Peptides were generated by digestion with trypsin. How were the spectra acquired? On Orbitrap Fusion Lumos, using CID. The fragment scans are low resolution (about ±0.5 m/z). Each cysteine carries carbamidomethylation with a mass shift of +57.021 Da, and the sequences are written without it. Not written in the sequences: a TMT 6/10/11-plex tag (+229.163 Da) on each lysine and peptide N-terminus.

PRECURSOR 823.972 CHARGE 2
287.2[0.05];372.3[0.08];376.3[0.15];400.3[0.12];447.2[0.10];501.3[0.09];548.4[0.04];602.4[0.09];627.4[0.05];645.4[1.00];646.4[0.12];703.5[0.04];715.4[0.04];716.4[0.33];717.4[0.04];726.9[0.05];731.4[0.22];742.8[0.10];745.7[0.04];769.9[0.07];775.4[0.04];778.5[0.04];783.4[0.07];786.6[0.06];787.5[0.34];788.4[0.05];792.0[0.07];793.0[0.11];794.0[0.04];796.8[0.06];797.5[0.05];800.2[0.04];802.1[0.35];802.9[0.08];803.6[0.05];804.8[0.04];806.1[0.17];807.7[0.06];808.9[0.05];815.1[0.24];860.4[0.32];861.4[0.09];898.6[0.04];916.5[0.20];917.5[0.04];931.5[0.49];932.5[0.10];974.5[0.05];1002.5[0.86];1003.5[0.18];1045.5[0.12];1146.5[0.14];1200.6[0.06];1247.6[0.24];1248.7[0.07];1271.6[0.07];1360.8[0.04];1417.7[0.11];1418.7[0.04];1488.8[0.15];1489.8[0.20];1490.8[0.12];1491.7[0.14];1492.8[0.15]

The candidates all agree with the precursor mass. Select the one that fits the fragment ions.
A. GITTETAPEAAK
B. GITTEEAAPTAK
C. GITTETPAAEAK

Option B, GITTEEAAPTAK. b and y ions with a match: 15 for A, 21 for B and 15 for C.

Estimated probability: 99%
Labelled peaks: y1 376.3, y2 447.2, y3 548.4, y4 645.4, y5 716.4, y6 787.5, y7 916.5, y8 1045.5, y9 1146.5, y10 1247.6, y11 1360.8, b1 287.2, b2 400.3, b3 501.3, b4 602.4, b5 731.4, b6 860.4, b7 931.5, b8 1002.5, b10 1200.6, b11 1271.6, y4-H2O 627.4, y7-H2O 898.6, a2 372.3, a5 703.5, a8 974.5, p-H2O²⁺ 815.1, y4 isotope 646.4, y5 isotope 717.4, y6 isotope 788.4, b6 isotope 861.4, y7 isotope 917.5, b7 isotope 932.5, b8 isotope 1003.5, y10 isotope 1248.7